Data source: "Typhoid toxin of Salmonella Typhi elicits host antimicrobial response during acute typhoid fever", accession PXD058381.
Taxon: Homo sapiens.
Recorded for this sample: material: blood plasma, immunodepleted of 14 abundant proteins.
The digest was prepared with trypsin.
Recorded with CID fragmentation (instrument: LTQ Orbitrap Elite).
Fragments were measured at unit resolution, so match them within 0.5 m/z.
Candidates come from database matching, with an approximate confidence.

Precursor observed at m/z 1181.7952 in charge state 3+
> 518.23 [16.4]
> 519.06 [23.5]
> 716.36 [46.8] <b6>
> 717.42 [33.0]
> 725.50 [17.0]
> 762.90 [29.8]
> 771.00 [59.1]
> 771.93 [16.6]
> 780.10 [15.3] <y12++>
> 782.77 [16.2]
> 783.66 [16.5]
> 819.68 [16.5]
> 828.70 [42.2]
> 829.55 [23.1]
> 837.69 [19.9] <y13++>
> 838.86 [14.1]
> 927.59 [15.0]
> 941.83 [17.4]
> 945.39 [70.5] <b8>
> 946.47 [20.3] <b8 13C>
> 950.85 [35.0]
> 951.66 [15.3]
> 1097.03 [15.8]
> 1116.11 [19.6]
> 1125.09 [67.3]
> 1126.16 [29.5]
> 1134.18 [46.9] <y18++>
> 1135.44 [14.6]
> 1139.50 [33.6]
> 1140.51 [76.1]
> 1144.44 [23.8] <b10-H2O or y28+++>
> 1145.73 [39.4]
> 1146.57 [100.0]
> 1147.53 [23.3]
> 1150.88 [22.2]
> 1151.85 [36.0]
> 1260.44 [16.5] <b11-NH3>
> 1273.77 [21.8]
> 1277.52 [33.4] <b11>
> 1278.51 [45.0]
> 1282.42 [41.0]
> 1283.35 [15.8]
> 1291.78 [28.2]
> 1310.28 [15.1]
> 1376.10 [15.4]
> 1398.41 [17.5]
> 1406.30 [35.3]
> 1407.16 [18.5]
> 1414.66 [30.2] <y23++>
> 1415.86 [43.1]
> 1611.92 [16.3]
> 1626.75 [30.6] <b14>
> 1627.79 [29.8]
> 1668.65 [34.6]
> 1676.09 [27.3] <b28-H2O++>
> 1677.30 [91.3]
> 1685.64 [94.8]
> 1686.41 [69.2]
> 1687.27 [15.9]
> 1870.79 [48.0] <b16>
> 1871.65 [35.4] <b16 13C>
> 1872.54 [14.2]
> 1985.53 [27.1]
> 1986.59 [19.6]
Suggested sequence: LRC(cam)NGDNDC(cam)GDFSDEDDC(cam)ESEPRPPC(cam)RDR
ID confidence: high, 90%
Mass error: +1.7 ppm | Intensity explained: 23% | Bond coverage: 6 of 28 | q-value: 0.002 | From protein: Complement component C9 (C9, P02748) | Location: 117-145 | Measured neutral mass: 3542.364 Da | Order not fixed by the main ion series: L1-D6, N7-D8, C9-D11, F12-D14, E15-D16, C18-R29